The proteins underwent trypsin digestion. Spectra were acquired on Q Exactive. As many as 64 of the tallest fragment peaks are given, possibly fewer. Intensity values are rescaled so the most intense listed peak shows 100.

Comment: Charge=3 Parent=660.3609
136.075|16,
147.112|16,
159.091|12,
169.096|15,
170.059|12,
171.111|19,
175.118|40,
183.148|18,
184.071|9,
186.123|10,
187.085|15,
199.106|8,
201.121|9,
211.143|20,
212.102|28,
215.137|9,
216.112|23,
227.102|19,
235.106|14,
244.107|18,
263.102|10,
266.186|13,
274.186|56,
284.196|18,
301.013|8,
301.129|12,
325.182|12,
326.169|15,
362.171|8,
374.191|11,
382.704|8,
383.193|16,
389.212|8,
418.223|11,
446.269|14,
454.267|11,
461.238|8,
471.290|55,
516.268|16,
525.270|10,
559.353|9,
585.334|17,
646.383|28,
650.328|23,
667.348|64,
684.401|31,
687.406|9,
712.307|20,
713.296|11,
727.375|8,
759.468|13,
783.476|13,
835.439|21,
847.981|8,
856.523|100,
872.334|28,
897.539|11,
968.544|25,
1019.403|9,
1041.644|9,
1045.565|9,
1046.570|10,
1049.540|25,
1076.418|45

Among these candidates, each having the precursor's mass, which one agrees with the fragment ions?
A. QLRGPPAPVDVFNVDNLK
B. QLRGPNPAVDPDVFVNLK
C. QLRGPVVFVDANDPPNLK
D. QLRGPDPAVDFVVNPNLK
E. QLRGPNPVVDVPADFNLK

QLRGPDPAVDFVVNPNLK, candidate D. b and y ions that find a matching peak: 1 for A, 2 for B, 3 for C, 12 for D and 1 for E.

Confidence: almost certain, 99%
Assignments: 147.112 -> y1, 471.290 -> y4, 585.334 -> y5, 684.401 -> y6, 783.476 -> y7, 1045.565 -> y9, 667.348 -> b6, 382.704 -> b7^2, 835.439 -> b8, 418.223 -> b8^2, 1049.540 -> b10, 525.270 -> b10^2, 454.267 -> y4-17, 650.328 -> b6-17, 374.191 -> b7-17^2, 516.268 -> b10-18^2, 362.171 -> VDF internal, 383.193 -> DPAV internal, 461.238 -> VDFV internal, 1046.570 -> y9 M+1